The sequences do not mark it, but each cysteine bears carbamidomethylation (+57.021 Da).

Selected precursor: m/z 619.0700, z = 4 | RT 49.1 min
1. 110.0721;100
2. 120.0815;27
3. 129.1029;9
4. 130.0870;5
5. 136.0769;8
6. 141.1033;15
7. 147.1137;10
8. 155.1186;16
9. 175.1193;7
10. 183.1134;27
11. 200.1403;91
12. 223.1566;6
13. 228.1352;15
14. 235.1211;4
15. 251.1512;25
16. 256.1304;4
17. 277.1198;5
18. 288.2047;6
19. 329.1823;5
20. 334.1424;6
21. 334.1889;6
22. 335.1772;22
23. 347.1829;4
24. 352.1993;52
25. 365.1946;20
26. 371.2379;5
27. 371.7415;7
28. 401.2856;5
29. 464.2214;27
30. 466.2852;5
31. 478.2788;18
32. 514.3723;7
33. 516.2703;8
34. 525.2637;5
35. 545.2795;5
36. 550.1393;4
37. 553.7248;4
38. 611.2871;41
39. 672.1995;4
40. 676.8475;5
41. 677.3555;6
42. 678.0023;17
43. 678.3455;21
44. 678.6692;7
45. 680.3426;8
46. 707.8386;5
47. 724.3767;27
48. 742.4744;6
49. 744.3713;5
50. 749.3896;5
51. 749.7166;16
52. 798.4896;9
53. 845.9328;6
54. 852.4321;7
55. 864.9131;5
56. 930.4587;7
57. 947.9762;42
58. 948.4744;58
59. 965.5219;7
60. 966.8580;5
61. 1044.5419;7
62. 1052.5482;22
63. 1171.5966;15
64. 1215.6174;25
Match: NLTLHPASSSLHYSLQLFEGMK (prob. 0.99)
PTMs: none | Precursor mass error: +1.5 ppm | Bonds covered: 14 of 21 | Protein match: Branched-chain-amino-acid aminotransferase, mitochondrial (BCAT2, O15382) | Organism: Homo sapiens | Precursor neutral mass: 2472.251 Da | Order taken from the database: N1-L2, P6-L11, G20-M21
Fragment matches: [(147.1137, "y1 +K"), (335.1772, "y3 +GM"), (464.2214, "y4 +E"), (611.2871, "y5 +F"), (724.3767, "y6 +L"), (852.4321, "y7 +Q"), (965.5219, "y8 +L"), (1052.5482, "y9 +S"), (1215.6174, "y10 +Y"), (676.8475, "y11^2 +H"), (947.9762, "y17^2"), (678.0023, "y18^3 +H"), (749.3896, "y20^3 +TL"), (228.1352, "b2 +NL"), (329.1823, "b3 +T"), (129.1029, "y1-H2O"), (130.0870, "y1-NH3"), (948.4744, "y8-NH3"), (1171.5966, "y21-NH3^2"), (200.1403, "a2"), (223.1566, "int(LH-CO)"), (235.1211, "int(HP)"), (251.1512, "int(LH)"), (256.1304, "int(PAS)"), (277.1198, "int(FE)"), (334.1424, "int(FEG)"), (334.1889, "int(TLH-H2O)"), (352.1993, "int(TLH)"), (110.0721, "immonium H"), (120.0815, "immonium F"), (136.0769, "immonium Y"), (677.3555, "y11^2 iso1")]

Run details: This one is from Homo sapiens. The method of fragmentation was HCD.